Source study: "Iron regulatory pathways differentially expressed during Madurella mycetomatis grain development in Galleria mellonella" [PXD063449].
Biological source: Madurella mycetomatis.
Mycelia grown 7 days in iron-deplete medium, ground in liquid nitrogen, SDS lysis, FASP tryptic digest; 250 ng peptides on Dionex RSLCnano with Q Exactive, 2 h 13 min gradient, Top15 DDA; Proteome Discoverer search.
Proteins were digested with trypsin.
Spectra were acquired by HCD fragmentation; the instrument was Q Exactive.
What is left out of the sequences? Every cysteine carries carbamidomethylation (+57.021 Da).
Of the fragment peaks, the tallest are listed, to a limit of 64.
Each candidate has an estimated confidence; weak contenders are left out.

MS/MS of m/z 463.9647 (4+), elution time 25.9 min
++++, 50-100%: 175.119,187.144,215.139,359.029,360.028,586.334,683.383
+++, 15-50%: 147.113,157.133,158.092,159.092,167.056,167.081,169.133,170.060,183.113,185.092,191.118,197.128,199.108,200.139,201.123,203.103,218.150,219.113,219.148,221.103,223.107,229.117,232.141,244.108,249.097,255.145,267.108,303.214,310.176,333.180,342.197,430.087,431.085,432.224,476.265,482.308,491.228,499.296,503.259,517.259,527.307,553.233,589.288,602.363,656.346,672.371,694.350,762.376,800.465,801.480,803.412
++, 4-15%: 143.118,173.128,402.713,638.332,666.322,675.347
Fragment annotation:
mz,ion
158.09,y1-NH3
175.12,y1
187.14,a2
197.13,b2-H2O
215.14,b2
303.21,y2
517.26,y8^2+
527.31,y4
638.33,y5-H2O
656.35,y5
803.41,y6
Possible sequences:
- TLEEMSETEFESHKR	almost certain
Modified residues: none
Elemental formula: C77H121N21O30S
Monoisotopic mass: 1851.8309 Da
Precursor error: -0.6 ppm
Intensity explained: 25%
Cleavages seen: 7 of 14
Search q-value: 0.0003
Observed mass: 1851.830 Da
Order taken from the database: T1-L2, E3-E7, T8-E9, S12-H13